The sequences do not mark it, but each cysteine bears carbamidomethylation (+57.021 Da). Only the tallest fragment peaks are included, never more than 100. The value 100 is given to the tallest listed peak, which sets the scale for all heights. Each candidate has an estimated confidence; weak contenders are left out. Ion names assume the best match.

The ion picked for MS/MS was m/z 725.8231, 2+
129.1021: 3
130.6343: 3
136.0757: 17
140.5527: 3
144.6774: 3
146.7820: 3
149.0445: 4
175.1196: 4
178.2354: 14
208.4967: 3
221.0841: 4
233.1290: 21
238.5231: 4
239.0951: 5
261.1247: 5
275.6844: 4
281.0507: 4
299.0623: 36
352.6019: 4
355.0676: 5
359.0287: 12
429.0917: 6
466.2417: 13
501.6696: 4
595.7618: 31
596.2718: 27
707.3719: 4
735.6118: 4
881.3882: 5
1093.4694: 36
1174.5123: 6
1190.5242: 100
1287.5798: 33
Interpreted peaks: 1190.5242 y(9); 1093.4694 y(8); 1287.5798 y(10); 595.7618 y(9)²⁺; 233.1290 a(2); 136.0757 immonium Y; 466.2417 y(3); 261.1247 b(2); 881.3882 y(6); 175.1196 y(1)
Peptide candidates:
1) YPPPDNWDYQR (99%)
Chemical formula: C67H87N17O20 | Bonds covered: 6 of 10 | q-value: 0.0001 | Order taken from the database: P4-D5, N6-D8, Y9-Q10

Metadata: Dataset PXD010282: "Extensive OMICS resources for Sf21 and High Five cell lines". Species in the dataset: Spodoptera frugiperda and Trichoplusia ni. Cleavage enzyme: trypsin. The software merged each recognised isotope cluster into one peak at charge 1.